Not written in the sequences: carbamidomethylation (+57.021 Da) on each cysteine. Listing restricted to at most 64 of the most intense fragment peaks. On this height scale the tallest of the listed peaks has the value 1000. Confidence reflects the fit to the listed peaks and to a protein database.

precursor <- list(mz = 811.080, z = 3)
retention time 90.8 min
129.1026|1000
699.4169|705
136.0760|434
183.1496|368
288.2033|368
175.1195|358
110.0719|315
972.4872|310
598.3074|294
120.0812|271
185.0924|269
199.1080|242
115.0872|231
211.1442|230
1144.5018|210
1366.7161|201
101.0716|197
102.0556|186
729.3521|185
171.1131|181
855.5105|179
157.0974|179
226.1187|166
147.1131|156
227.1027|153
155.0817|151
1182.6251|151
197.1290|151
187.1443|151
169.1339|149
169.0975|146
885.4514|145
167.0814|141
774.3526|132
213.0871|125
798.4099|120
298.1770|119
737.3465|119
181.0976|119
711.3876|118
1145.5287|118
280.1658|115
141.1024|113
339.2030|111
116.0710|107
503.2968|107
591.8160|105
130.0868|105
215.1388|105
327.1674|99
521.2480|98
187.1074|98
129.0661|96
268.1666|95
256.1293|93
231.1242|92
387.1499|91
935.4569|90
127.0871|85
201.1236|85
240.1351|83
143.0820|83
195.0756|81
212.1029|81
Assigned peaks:
mz,ion
175.1195,y1 +R
598.3074,y6
711.3876,y7 +L
885.4514,y9 +SS
972.4872,y10 +S
1182.6251,y12 +PL
591.8160,y12++
1366.7161,y14 +PS
143.0820,b2 +AA
521.2480,b8-H2O
115.0872,a2
212.1029,int(GGP)
226.1187,int(GPA)
240.1351,int(AAP)
256.1293,int(APS)
280.1658,int(PLS-H2O)
298.1770,int(PLS)
327.1674,int(SAAP)
110.0719,imm(H)
Peptide: AAGGGGPAPLSSAAPSPLSSSLGTAGHR
Estimated confidence: high, 90%
Runners-up: none in contention
Modified residues: none; Monoisotopic mass: 2430.2251 Da; Cleavages seen: 8 of 27; Protein: SH3 domain-containing kinase-binding protein 1 (SH3KBP1, Q96B97); Residues: 557-584; Observed mass: 2430.218 Da; Order not shown by the fragments: G3-A14, P15-S16, P17-L18, G23-H27

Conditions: Derived from Homo sapiens. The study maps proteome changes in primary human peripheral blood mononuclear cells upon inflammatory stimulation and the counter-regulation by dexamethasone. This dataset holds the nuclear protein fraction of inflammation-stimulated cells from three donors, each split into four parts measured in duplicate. Precursors were fragmented using HCD.